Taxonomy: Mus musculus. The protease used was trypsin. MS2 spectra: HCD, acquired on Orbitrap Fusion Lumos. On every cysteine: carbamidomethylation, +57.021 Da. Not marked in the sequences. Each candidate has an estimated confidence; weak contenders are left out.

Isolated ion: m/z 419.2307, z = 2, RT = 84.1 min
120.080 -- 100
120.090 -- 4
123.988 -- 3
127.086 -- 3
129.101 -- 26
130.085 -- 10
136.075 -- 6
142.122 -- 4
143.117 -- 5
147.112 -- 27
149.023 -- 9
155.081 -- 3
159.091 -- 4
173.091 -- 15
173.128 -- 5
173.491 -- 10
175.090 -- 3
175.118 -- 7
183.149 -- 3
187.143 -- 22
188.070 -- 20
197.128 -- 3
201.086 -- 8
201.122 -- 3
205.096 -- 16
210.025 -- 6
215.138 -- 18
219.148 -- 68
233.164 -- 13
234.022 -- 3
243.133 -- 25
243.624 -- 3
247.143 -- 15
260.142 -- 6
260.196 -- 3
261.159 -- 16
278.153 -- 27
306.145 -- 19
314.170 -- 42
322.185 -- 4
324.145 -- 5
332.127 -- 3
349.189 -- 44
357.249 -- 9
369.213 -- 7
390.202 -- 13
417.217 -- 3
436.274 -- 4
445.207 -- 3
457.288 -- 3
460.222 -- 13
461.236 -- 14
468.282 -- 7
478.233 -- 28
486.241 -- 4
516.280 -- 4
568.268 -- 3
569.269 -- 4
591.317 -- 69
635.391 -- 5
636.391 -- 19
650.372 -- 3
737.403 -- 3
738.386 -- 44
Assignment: VFLEAMK, probability 99%
Molecular formula: C39H64N8O10S
Calculated mass: 836.4466 Da
Explained intensity: 72%
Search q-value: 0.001
Protein: T-cell-specific guanine nucleotide triphosphate-binding protein 1 (Tgtp1, Q62293)
Residues: 269-275
Measured neutral mass: 836.447 Da
Order taken from the database: none
Ion assignments:
120.080 -- 100 (imm. F)
120.090 -- 4 (none)
123.988 -- 3 (none)
127.086 -- 3 (none)
129.101 -- 26 (y1-H2O)
130.085 -- 10 (y1-NH3)
136.075 -- 6 (none)
142.122 -- 4 (none)
143.117 -- 5 (none)
147.112 -- 27 (y1)
149.023 -- 9 (none)
155.081 -- 3 (none)
159.091 -- 4 (none)
173.091 -- 15 (internal EA-CO)
173.128 -- 5 (none)
173.491 -- 10 (none)
175.090 -- 3 (none)
175.118 -- 7 (none)
183.149 -- 3 (none)
187.143 -- 22 (none)
188.070 -- 20 (none)
197.128 -- 3 (none)
201.086 -- 8 (internal EA)
201.122 -- 3 (none)
205.096 -- 16 (none)
210.025 -- 6 (none)
215.138 -- 18 (internal LE-CO)
219.148 -- 68 (a2)
233.164 -- 13 (internal FL-CO)
234.022 -- 3 (none)
243.133 -- 25 (internal LE)
243.624 -- 3 (none)
247.143 -- 15 (b2)
260.142 -- 6 (y2-H2O)
260.196 -- 3 (none)
261.159 -- 16 (internal FL)
278.153 -- 27 (y2)
306.145 -- 19 (none)
314.170 -- 42 (internal LEA)
322.185 -- 4 (none)
324.145 -- 5 (none)
332.127 -- 3 (internal EAM)
349.189 -- 44 (y3)
357.249 -- 9 (none)
369.213 -- 7 (none)
390.202 -- 13 (internal FLE)
417.217 -- 3 (none)
436.274 -- 4 (none)
445.207 -- 3 (internal LEAM)
457.288 -- 3 (none)
460.222 -- 13 (y4-H2O)
461.236 -- 14 (internal FLEA)
468.282 -- 7 (none)
478.233 -- 28 (y4)
486.241 -- 4 (none)
516.280 -- 4 (none)
568.268 -- 3 (none)
569.269 -- 4 (none)
591.317 -- 69 (y5)
635.391 -- 5 (none)
636.391 -- 19 (none)
650.372 -- 3 (none)
737.403 -- 3 (none)
738.386 -- 44 (y6)